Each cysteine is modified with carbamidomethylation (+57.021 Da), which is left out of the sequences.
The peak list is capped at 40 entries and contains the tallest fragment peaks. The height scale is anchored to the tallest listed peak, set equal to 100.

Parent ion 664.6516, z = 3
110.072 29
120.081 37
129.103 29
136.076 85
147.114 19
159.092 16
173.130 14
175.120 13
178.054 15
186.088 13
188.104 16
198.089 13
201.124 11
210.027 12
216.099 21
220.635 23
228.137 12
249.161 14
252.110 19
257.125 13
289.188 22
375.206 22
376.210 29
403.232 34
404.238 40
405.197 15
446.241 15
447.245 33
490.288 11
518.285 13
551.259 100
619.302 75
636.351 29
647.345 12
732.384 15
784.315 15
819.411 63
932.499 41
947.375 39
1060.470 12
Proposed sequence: TMHNEGNYIISLGNLCR (90%)
Mods: only the fixed ones | Molecular formula: C83H134N26O27S2 | Calculated mass: 1990.9353 Da | Precursor error: -1.2 ppm | Intensity explained: 37% | Neutral mass: 1990.933 Da | Order taken from the database: T1-N7, G13-C16
Fragment assignments: immonium H = 110.072; immonium Y = 136.076; y1+ = 175.120; y5+ = 619.302; y6+ = 732.384; b7+ = 784.315; y7+ = 819.411; y8+ = 932.499; b8+ = 947.375; b9+ = 1060.470

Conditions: Digestion protease: trypsin. The instrument was Orbitrap Fusion. Multiply charged fragments may be listed at their singly charged m/z, since the data were charge-deconvoluted.